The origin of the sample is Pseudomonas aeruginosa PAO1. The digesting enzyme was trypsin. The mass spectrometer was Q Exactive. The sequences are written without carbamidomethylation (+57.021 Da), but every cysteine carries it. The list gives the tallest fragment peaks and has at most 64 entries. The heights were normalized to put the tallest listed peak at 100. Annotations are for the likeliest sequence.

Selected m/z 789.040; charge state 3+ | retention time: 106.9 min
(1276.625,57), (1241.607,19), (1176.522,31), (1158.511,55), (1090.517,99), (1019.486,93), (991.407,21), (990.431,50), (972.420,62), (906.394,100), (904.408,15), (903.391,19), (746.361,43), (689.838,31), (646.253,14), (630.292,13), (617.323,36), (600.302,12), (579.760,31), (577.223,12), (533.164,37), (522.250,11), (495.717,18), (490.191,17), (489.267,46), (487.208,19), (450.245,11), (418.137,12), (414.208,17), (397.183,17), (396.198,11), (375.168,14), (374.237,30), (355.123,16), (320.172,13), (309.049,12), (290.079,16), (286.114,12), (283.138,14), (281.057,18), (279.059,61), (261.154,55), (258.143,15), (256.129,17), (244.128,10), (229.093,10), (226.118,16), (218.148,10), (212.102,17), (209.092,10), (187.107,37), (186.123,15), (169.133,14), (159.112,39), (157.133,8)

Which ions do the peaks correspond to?
906.394 -> y7 | 1090.517 -> y9 | 1019.486 -> y8 | 972.420 -> b10-18 | 1276.625 -> y11 | 1158.511 -> b12-18 | 261.154 -> y2 | 990.431 -> b10 | 489.267 -> y4 | 746.361 -> y6 | 159.112 -> internal SV-28 | 533.164 -> internal CEQD | 187.107 -> internal SV | 617.323 -> y5 | 579.760 -> b12-18^2 | 1176.522 -> b12 | 374.237 -> y3 | 487.208 -> b10-17^2 | 903.391 -> b9 | 495.717 -> b10^2 | 397.183 -> b5-17 | 490.191 -> internal PNYD | 212.102 -> internal PN | 414.208 -> b5 | 290.079 -> internal CE | 258.143 -> internal SVA | 186.123 -> internal GK | 375.168 -> internal PNY | 630.292 -> y11-17^2 | 418.137 -> internal CEQ | 577.223 -> internal PNYDS | 286.114 -> b4 | 600.302 -> y5-17 | 396.198 -> b5-18 | 244.128 -> y2-17 | 229.093 -> b3

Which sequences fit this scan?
{"GGNGKPNYDSVSVALCEQDLNK": "confident, 99%"}